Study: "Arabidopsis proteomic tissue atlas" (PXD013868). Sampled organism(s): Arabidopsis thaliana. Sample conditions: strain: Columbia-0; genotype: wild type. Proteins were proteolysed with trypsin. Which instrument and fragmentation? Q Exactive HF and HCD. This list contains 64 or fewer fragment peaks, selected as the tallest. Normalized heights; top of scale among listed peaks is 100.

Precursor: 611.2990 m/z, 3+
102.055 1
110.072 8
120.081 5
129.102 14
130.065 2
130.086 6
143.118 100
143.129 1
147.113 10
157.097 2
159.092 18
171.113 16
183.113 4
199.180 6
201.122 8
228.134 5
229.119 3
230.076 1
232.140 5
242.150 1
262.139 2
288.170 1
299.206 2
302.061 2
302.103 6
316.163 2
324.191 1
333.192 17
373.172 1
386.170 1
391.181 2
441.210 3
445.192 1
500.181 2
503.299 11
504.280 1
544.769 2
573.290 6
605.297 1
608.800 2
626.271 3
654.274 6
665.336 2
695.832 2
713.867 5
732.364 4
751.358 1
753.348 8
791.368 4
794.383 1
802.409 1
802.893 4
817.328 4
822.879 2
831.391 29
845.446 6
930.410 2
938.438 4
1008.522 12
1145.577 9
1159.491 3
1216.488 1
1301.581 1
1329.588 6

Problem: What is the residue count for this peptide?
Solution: It has 16 residues.

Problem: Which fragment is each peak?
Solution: imm(H) at 110.07 | y1-H2O at 129.10 | y1-NH3 at 130.09 | a2 at 143.12 | y1 at 147.11 | internal GV at 157.10 | imm(W) at 159.09 | b2 at 171.11 | b3 at 228.13 | internal DN at 230.08 | y2-NH3 at 316.16 | y2 at 333.19 | y4 at 503.30 | y9²⁺ at 573.29 | parent-H2O³⁺ at 605.30 | y11²⁺ at 695.83 | y6 at 732.36 | y12²⁺ at 753.35 | y14-NH3²⁺ at 822.88 | y14²⁺ at 831.39 | y7 at 845.45 | y8 at 1008.52 | y9 at 1145.58 | b12 at 1329.59

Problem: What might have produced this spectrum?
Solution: GIGVDNMHYLNDGLWK
Conf.: 0.99

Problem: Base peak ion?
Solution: m/z 143.118 represents a2, namely the first 2 residues (GI), charge 1+, minus CO.

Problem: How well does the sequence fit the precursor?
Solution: Against the calculated m/z of 611.2980, the error is +1.6 ppm.